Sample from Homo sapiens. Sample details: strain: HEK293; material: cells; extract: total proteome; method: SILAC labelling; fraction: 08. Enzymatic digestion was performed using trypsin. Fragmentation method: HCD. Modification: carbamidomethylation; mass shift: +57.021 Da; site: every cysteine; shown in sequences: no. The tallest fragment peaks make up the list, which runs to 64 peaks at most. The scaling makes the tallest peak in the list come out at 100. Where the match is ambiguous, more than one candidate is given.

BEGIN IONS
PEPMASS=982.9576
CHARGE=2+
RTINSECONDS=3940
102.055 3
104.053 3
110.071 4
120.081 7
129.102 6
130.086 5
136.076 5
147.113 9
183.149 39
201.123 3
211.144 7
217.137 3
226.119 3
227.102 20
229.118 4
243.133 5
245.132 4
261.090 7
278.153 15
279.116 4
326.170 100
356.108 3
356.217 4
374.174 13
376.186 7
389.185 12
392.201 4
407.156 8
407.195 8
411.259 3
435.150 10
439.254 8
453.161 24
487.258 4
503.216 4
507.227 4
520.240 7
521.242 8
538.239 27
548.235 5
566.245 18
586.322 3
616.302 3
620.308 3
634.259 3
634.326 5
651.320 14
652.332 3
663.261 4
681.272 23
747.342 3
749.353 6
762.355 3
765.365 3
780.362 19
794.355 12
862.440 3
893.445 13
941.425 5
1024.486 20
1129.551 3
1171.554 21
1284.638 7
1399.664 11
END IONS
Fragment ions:
m/z 102.06: immonium E
m/z 104.05: immonium M
m/z 120.08: immonium F
m/z 129.10: y1-H2O
m/z 130.09: y1-NH3
m/z 147.11: y1
m/z 183.15: internal PI-CO
m/z 201.12: internal ID-CO
m/z 211.14: internal PI
m/z 217.14: internal MI-CO
m/z 227.10: internal EP
m/z 229.12: internal ID
m/z 243.13: internal IE
m/z 245.13: internal MI
m/z 261.09: internal ME
m/z 278.15: y2
m/z 279.12: internal FM
m/z 326.17: internal PID
m/z 356.11: b3
m/z 356.22: internal IEI
m/z 374.17: internal MIE
m/z 376.19: internal DLF
m/z 389.19: y3-H2O
m/z 392.20: internal LFM
m/z 407.20: y3
m/z 435.15: b4-H2O
m/z 439.25: internal PIDL
m/z 453.16: b4
m/z 487.26: internal MIEI
m/z 503.22: internal EIME
m/z 507.23: internal DLFM
m/z 521.24: internal FMIE
m/z 538.24: y4
m/z 548.24: b5-H2O
m/z 566.25: b5
m/z 586.32: internal PIDLF
m/z 651.32: y5
m/z 663.26: b6-H2O
m/z 681.27: b6
m/z 762.36: y6-H2O
m/z 780.36: y6
m/z 794.36: b7
m/z 893.45: y7
m/z 941.43: b8
m/z 1024.49: y8
m/z 1171.55: y9
m/z 1284.64: y10
m/z 1399.66: y11
Peptide candidates:
1. [Gln->pyro-Glu]-QDEPIDLFMIEIMEMK [secure]
Modifications: cyclisation to pyroglutamate on the N-terminus; Molecular formula: C87H137N17O28S3; Theoretical neutral mass: 1963.8981 Da; Error: +1.3 ppm; Share of listed intensity explained: 90%; Backbone bonds with an ion: 13 of 15; Protein match: T-complex protein 1 subunit zeta (CCT6A, P40227); Protein's organism: Homo sapiens